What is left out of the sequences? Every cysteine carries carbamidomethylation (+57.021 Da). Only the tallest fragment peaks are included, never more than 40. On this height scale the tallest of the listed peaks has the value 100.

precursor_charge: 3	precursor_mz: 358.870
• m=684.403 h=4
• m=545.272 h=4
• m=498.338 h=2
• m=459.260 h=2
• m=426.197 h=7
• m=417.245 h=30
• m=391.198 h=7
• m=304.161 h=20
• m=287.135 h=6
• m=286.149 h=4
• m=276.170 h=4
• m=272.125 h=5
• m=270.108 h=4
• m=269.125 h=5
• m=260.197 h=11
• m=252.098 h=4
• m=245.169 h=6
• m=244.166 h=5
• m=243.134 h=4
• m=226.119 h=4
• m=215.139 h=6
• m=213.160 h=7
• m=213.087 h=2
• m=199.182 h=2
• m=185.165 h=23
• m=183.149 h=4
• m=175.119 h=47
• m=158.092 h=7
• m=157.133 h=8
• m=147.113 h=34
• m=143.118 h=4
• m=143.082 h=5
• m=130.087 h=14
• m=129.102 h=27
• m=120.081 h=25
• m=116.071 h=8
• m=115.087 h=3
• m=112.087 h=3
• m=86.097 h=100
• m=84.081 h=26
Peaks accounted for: y1 +R at 175.119 | y2 +E at 304.161 | y3 +L at 417.245 | y6 +PGL at 684.403 | b2 +FK at 276.170 | b3 +D at 391.198 | b5 +PG at 545.272 | y1-NH3 at 158.092 | y2-H2O at 286.149 | y2-NH3 at 287.135 | int DP at 213.087 | int LE-CO at 215.139 | int LE at 243.134 | int DPG at 270.108 | imm K-NH3 at 84.081 | imm L/I at 86.097 | imm R-NH3 at 112.087 | imm F at 120.081
Peptide candidates: {"FKDPGLLER": "99%"}
Matched intensity: 61%
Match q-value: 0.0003

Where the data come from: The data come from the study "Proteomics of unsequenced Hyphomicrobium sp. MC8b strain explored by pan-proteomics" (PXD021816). Organism of origin: Hyphomicrobium sp. MC8b. Recorded for this sample: strain: MC8b; material: cells; medium: mineral minimal medium; time: exponential phase; genome: PRJEB40967. The digest was prepared with trypsin. Note that the instrument was Q Exactive HF.